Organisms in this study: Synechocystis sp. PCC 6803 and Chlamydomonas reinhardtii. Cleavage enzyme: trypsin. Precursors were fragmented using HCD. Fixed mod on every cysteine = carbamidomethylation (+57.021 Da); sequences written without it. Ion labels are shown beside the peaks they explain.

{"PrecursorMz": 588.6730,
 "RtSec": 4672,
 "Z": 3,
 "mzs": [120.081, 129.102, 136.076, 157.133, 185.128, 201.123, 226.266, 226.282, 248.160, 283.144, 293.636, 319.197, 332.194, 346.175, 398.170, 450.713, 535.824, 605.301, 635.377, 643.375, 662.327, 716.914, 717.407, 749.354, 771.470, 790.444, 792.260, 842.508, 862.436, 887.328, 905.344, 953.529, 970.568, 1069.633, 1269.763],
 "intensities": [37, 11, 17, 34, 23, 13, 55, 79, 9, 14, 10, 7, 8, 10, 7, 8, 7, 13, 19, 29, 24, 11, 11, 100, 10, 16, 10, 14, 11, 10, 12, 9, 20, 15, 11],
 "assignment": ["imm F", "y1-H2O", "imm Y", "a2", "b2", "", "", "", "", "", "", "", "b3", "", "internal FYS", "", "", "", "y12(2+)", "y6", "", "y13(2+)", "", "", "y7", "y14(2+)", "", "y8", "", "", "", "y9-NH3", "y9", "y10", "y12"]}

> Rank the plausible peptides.
LAFYSLVQAKPLQASK [firm, 99%]

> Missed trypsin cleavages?
None present.

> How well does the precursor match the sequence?
From the calculated m/z, 588.6733, an error of -0.6 ppm follows.

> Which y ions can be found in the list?
y6, y7, y8, y9, y10, y12, y13 and y14.